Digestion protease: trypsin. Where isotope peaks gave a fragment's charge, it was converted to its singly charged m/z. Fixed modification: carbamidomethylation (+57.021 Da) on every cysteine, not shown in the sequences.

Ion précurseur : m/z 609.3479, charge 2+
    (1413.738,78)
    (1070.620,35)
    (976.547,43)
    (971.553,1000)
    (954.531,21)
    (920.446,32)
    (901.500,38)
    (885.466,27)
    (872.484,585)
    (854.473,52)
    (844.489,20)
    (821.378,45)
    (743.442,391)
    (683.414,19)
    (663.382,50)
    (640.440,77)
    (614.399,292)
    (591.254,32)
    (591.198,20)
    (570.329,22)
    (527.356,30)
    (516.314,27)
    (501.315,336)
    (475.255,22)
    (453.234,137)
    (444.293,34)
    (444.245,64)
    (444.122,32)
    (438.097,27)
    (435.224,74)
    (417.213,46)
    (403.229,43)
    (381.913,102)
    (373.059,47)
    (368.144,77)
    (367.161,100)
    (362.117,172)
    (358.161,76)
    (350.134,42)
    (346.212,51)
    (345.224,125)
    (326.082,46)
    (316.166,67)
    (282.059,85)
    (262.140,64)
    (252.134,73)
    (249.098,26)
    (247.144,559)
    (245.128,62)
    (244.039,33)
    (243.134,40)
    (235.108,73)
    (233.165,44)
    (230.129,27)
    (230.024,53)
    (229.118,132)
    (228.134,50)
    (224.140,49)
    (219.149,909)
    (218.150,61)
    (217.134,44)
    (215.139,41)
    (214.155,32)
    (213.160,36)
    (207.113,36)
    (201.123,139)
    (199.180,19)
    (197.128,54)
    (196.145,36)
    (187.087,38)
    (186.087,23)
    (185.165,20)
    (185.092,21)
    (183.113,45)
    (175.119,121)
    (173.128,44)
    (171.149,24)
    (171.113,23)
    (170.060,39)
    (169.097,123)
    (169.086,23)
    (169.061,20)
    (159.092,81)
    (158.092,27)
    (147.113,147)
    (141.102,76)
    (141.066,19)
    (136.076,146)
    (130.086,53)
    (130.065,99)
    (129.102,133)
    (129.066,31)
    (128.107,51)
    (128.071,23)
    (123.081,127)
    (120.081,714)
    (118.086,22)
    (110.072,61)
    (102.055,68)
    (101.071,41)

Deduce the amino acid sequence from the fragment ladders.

The neutral mass of the precursor (m/z 609.3479, 2+) is 1216.681 Da.

Reading from the C-terminal end, the y series starts at water plus a proton (19.018):
y1 175.119: +156.101 = R
y3 345.224: +170.105 = possibly A + V, or G + L/I (order not shown)
y4 444.293: +99.069 = V
y5 501.315: +57.022 = G
y6 614.399: +113.084 = L/I
y7 743.442: +129.043 = E
y8 872.484: +129.042 = E
y9 971.553: +99.069 = V
y10 1070.620: +99.067 = V
From the last y ion to the intact peptide (MH+): 147.07 = F

b ladder, read from the N-terminal end, beginning with a proton (1.007):
b2 247.144: +246.137 = possibly F + V (order not shown)
b3 346.212: +99.068 = V
b4 475.255: +129.043 = E

So far the sequence reads FVVEELGV{170.105}R, with masses in place of the unread parts. Read L as L or I.

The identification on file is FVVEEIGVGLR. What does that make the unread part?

170.105 Da is GL, whose residues add up to 170.106.
The whole peptide comes to 1216.682 Da, against 1216.681 measured.

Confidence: 0.99
Fragment annotation:
175.119	y1
345.224	y3
444.293	y4
501.315	y5
614.399	y6
743.442	y7
872.484	y8
971.553	y9
1070.620	y10
247.144	b2
346.212	b3
475.255	b4
158.092	y1-17
854.473	y8-18
954.531	y9-17
219.149	a2
171.113	int(IG)
201.123	int(VE-28)
215.139	int(EI-28)
229.118	int(VE)
243.134	int(EI)
358.161	int(VEE)
102.055	immonium E
120.081	immonium F